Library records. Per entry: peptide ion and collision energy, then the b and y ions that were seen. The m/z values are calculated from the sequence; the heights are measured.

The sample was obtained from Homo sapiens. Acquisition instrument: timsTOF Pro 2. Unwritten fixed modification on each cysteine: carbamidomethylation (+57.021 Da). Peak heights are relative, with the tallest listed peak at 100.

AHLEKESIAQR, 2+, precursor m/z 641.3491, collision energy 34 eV
451.230=100.00 "b(4)",574.331=42.75 "y(5)",703.373=67.92 "y(6)",831.468=71.78 "y(7)",908.484=63.38 "b(8)"
960.511=71.78 "y(8)",1073.595=46.56 "y(9)"

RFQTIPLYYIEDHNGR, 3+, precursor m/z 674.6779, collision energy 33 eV
346.183=41.97 "y(3)",533.283=57.42 "b(4)",583.765=11.73 "y(9)++",591.819=74.71 "b(9)++",598.269=67.29 "y(5)"
646.367=61.72 "b(5)",727.312=100.00 "y(6)",743.420=53.08 "b(6)",840.396=39.50 "y(7)",856.504=74.07 "b(7)"
1003.459=43.82 "y(8)",1019.567=69.14 "b(8)",1166.522=25.32 "y(9)",1295.715=54.93 "b(10)",1376.659=15.43 "y(11)"

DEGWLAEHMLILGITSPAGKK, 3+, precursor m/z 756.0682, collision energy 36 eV
302.098=81.10 "b(3)",486.298=100.00 "y(10)++",500.319=70.95 "y(5)",587.351=60.35 "y(6)",648.308=43.77 "b(11)++"
688.399=61.28 "y(7)",733.361=84.81 "b(13)++",833.471=65.92 "y(16)++",858.504=47.92 "y(9)",890.013=47.00 "y(17)++"
971.588=20.28 "y(10)",1011.564=77.44 "y(19)++",1069.441=45.17 "b(9)",1295.609=20.28 "b(11)"

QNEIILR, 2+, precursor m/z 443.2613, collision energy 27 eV
288.203=100.00 "y(2)",372.151=25.32 "b(3)",401.287=72.71 "y(3)",514.371=25.98 "y(4)",643.414=55.52 "y(5)"
757.457=31.49 "y(6)"

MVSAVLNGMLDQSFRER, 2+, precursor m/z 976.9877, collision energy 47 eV
460.263=69.63 "y(3)",601.338=45.92 "b(6)",715.381=100.00 "b(7)",822.422=91.11 "y(6)",937.449=14.82 "y(7)"
1131.554=76.32 "b(11)"

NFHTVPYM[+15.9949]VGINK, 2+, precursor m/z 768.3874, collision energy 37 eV
262.119=44.97 "b(2)",399.178=30.62 "b(3)",431.261=69.87 "y(4)",500.225=34.45 "b(4)",530.330=46.90 "y(5)"
599.294=100.00 "b(5)",677.365=50.73 "y(6)",696.346=39.72 "b(6)",859.410=55.96 "b(7)",937.481=46.90 "y(8)"
1006.445=38.28 "b(8)",1036.550=28.71 "y(9)",1137.597=46.41 "y(10)",1162.535=63.13 "b(10)",1274.656=39.72 "y(11)"
1275.619=40.67 "b(11)",1389.662=49.29 "b(12)"

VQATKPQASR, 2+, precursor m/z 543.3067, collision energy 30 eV
400.219=45.00 "b(4)",461.247=36.82 "y(4)",528.314=58.20 "b(5)",558.299=39.55 "y(5)",686.394=73.19 "y(6)"
787.442=51.37 "y(7)",858.479=100.00 "y(8)"